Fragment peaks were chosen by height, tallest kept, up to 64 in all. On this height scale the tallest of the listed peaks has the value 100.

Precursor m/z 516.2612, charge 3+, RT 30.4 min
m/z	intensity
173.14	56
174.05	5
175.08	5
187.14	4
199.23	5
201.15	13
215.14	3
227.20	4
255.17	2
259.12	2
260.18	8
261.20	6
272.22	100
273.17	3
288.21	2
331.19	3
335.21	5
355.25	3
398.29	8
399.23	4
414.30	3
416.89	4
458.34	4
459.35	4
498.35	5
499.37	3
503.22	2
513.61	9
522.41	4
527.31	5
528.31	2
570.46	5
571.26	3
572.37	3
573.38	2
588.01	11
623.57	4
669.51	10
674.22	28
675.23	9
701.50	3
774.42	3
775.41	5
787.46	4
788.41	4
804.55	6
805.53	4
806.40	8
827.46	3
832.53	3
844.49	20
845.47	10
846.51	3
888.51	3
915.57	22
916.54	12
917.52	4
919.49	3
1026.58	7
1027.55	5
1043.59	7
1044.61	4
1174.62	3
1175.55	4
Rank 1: TVTAMQAGIFEHNK
Confidence in the match: 99%
Other possibilities: none found
Modifications: none
Formula: C67H107N19O21S
Mass error: +0.5 ppm
Bonds covered: 9 of 13
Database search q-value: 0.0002
Precursor neutral mass: 1545.762 Da
Marked peaks: 398.29 (y3), 527.31 (y4), 787.46 (y6), 844.49 (y7), 915.57 (y8), 458.34 (y8++), 1043.59 (y9), 522.41 (y9++), 1174.62 (y10), 588.01 (y10++), 623.57 (y11++), 201.15 (b2), 827.46 (y7-NH3), 1026.58 (y9-NH3), 355.25 (b4-H2O), 173.14 (a2), 513.61 (y9-H2O++ or y9-NH3++), 674.22 (y12++ or y5), 528.31 (y4 isotope), 845.47 (y7 isotope), 916.54 (y8 isotope), 1027.55 (y9-NH3 isotope), 1044.61 (y9 isotope)

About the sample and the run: Experimental condition: organism: enrichment culture (Acetobacterium wieringae and Comamonas sp.); material: cells; medium: H2/bicarbonate minimal medium; treatment: no isoprene; time: 10 days. The proteins were cleaved with trypsin. The instrument in this experiment was Orbitrap Fusion Lumos; ions were fragmented by HCD. Fragments were measured at unit resolution, so match them within 0.5 m/z.